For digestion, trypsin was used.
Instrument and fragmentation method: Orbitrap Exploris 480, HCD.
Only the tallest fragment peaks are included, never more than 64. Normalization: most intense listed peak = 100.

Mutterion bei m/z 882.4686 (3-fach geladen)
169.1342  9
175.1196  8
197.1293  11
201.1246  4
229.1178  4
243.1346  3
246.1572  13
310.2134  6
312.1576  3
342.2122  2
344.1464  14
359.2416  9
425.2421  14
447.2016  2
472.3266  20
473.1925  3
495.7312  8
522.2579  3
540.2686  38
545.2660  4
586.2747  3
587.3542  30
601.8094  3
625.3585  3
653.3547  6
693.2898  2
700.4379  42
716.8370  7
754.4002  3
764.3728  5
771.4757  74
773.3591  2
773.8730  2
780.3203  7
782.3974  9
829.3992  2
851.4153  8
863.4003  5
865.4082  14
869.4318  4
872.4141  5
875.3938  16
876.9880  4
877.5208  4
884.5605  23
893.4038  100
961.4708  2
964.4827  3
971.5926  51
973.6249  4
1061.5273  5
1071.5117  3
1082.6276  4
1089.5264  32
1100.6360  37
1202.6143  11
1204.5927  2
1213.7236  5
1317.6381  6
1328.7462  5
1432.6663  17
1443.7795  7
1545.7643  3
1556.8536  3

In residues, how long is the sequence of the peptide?
The peptide has 23 residues.

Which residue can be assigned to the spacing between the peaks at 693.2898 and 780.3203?
The gap comes to 87.0305. The residue that fits is serine (S), residue mass 87.0320.

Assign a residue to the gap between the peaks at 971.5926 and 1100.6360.
The gap is 129.0434, which matches glutamate (E), residue mass 129.0426.

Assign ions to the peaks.
169.1342: internal PV-28; 175.1196: y1; 197.1293: internal PV; 201.1246: internal SI; 229.1178: internal LD; 243.1346: internal LE; 246.1572: y2; 310.2134: internal IPV; 342.2122: y3-17; 344.1464: internal LDD; 359.2416: y3; 425.2421: internal PVLD; 447.2016: b7^2; 472.3266: y4; 473.1925: internal DDLE; 495.7312: b8^2; 540.2686: internal PVLDD; 545.2660: b9^2; 587.3542: y5; 601.8094: b10^2; 653.3547: internal PVLDDL; 693.2898: b5; 700.4379: y6; 716.8370: b12^2; 764.3728: b13-18^2; 771.4757: y7; 780.3203: b6; 865.4082: a7; 872.4141: b15-18^2; 875.3938: b7-18; 876.9880: y16^2; 884.5605: y8; 893.4038: b7; 971.5926: y9; 1061.5273: a9; 1071.5117: b9-18; 1082.6276: y10-18; 1089.5264: b9; 1100.6360: y10; 1202.6143: b10; 1213.7236: y11; 1317.6381: b11; 1328.7462: y12; 1432.6663: b12; 1443.7795: y13; 1556.8536: y14

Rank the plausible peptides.
EYDRESIPVLDDLESLALDILAR - 99%